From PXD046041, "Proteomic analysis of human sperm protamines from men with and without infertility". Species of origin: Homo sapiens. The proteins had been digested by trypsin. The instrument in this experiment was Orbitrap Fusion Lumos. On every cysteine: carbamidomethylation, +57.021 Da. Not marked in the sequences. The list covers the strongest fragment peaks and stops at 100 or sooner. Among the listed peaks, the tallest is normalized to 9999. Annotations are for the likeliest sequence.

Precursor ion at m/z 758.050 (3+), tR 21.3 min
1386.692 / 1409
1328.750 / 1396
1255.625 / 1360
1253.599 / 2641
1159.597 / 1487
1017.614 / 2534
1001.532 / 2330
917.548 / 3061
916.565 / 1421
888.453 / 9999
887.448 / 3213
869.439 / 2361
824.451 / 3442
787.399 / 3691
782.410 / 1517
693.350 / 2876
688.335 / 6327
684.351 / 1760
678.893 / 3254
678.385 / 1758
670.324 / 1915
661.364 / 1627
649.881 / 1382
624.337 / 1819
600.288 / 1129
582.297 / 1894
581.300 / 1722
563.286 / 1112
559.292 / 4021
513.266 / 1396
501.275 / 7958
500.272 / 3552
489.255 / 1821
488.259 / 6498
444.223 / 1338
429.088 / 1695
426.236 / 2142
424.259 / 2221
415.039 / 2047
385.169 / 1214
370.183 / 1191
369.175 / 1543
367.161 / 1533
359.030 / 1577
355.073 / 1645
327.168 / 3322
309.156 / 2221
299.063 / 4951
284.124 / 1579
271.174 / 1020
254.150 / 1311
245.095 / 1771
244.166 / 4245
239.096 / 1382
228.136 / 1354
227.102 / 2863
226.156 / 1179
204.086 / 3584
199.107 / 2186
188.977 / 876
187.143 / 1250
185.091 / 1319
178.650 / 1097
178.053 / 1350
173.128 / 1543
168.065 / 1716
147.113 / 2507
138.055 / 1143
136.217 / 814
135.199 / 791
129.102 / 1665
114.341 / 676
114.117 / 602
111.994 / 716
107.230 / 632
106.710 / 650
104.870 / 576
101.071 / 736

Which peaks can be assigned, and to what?
y8 at 888.453 | y9++ at 501.275 | y4 at 488.259 | y6 at 688.335 | y2 at 244.166 | y5 at 559.292 | y7 at 787.399 | y8-CH4SO at 824.451 | b3 at 327.168 | b9 at 887.448 | y13++ at 693.350 | int PE at 227.102 | b13-H2O at 1253.599 | y1 at 147.113 | b9-H2O at 869.439 | y9 at 1001.532 | b3-H2O at 309.156 | y4-CH4SO at 424.259 | b2 at 199.107 | b4 at 426.236 | y6-H2O at 670.324 | b6-H2O at 582.297 | y6-CH4SO at 624.337 | int PM(ox) at 245.095 | y13-H2O++ at 684.351 | y1-H2O at 129.102 | int PEG at 284.124 | b8-H2O at 782.410 | y11 at 1159.597 | b5 at 513.266 | int QV at 228.136 | int SP at 185.091 | int PEGT at 385.169 | y2-H2O at 226.156 | b6 at 600.288 | imm Q at 101.071

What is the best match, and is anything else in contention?
PTQVSSSLSPEGTLTVEAPM(ox)PK (0.99)

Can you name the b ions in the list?
b2, b3, b4, b5, b6 and b9.